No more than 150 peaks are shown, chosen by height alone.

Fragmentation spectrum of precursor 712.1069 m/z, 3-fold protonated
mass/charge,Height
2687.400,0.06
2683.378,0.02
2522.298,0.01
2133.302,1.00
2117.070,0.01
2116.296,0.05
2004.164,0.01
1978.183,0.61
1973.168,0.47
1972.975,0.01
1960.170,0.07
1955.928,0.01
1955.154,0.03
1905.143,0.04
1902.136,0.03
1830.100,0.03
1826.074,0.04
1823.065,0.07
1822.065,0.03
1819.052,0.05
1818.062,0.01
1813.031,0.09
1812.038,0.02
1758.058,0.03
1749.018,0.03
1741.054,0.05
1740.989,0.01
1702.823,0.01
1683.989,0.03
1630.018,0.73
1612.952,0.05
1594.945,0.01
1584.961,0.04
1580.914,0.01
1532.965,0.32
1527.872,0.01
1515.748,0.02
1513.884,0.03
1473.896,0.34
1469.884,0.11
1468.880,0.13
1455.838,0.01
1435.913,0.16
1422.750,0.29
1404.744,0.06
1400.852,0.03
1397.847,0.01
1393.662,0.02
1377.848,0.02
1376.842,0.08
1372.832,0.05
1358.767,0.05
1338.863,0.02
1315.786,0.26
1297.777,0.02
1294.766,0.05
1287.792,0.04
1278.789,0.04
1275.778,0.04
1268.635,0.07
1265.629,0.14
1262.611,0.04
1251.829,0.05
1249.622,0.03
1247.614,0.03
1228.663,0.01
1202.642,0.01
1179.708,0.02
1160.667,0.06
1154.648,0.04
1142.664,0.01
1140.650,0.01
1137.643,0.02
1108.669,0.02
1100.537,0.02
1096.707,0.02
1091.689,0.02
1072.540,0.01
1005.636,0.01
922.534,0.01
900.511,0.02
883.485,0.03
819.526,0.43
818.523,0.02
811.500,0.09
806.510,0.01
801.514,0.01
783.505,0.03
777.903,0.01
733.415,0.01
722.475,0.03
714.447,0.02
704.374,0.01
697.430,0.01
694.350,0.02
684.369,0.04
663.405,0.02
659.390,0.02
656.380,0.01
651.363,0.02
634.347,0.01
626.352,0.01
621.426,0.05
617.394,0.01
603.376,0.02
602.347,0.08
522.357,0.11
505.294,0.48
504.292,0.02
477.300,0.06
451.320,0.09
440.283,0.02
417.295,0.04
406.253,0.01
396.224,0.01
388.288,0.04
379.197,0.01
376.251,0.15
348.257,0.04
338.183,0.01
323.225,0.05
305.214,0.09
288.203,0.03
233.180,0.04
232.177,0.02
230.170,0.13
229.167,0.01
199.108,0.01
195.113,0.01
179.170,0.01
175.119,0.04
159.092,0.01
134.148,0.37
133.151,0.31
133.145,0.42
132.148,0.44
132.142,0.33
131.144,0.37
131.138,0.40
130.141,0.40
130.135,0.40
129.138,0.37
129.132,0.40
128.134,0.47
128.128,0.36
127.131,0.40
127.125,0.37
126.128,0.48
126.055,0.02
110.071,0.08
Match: [+304.2071]-AEPPPSK[+304.2071]PTVAK[+304.2071]
Match confidence: very strong, 99%
Monoisotopic mass: 2133.2979 Da; Mass error: +0.4 ppm; Bonds covered: 11 of 11; Stretches of unproven order: none
Peaks accounted for:
126.13	reporter ion
127.13	reporter ion
127.13	reporter ion
128.13	reporter ion
128.13	reporter ion
129.13	reporter ion
129.14	reporter ion
130.14	reporter ion
130.14	reporter ion
131.14	reporter ion
131.14	reporter ion
132.14	reporter ion
132.15	reporter ion
133.15	reporter ion
133.15	reporter ion
134.15	reporter ion
305.21	tag ion
348.26	a1
376.25	b1
379.20	PPPS internal
451.32	y1
477.30	a2
505.29	b2
522.36	y2
602.35	b3
617.39	PSK[+304.2071] internal
621.43	y3
714.45	PPSK[+304.2071] internal
722.48	y4
801.51	y5-H2O
806.51	y10-H2O++
811.50	PPPSK[+304.2071] internal
819.53	y5
883.49	b6
1251.83	y6
1287.79	a7
1297.78	b7-H2O
1315.79	b7
1338.86	y7
1435.91	y8
1513.88	b9
1532.97	y9
1584.96	a10
1594.95	b10-H2O
1612.95	b10
1630.02	y10
1683.99	b11
1741.05	y11-H2O

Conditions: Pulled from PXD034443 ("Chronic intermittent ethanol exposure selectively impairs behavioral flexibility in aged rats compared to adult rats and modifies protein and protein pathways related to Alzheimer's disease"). The sample derives from Rattus norvegicus. Sample conditions: material: hippocampus; time: young adult (8 weeks old at start); tmt mix: ethanol gavage and water gavage rats; fraction: 8. Protease used: trypsin. The data come from Q Exactive HF.